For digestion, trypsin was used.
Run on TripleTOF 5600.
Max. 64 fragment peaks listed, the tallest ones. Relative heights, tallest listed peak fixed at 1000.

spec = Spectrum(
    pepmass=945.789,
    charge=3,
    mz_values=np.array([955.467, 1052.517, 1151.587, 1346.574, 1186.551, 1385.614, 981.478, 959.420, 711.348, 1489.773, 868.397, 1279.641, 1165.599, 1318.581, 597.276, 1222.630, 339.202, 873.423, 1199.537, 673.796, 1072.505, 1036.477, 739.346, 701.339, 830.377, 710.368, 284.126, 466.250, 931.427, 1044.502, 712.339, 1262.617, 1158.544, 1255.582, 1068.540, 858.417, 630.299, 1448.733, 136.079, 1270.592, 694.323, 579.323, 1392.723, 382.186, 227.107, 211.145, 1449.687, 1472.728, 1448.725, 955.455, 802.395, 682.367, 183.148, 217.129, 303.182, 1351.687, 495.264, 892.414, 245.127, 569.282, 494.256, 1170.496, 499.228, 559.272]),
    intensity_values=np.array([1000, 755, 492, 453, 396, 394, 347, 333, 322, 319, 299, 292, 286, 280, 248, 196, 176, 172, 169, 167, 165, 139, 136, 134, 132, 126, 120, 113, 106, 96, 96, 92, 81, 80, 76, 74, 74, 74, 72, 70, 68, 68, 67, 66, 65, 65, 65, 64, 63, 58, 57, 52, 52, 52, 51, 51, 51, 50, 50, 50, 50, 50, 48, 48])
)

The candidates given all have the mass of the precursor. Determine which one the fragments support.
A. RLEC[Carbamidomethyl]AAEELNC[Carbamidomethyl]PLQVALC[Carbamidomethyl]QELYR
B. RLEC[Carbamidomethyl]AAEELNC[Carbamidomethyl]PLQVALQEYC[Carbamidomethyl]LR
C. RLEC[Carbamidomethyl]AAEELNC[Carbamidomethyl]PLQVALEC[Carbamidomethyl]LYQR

Choice C (RLEC[Carbamidomethyl]AAEELNC[Carbamidomethyl]PLQVALEC[Carbamidomethyl]LYQR).

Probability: 0.99
Explained peaks:
y8 1052.517
y9 1151.587
b11 1346.574
b10 1186.551
y7 981.478
b8 959.420
y12 1489.773
y6 868.397
y10 1279.641
a11 1318.581
PLQ internal 339.202
y14-H2O 2+ 873.423
b11 2+ 673.796
b9 1072.505
y5 739.346
b6 701.339
b7 830.377
a8 931.427
y10-NH3 1262.617
b5 630.299
y4 579.323
y11 1392.723
PL internal 211.145
y12-NH3 1472.728
PL-CO internal 183.148
y2 303.182
b15 2+ 892.414
C[Carbamidomethyl]PLQ internal 499.228
b4 559.272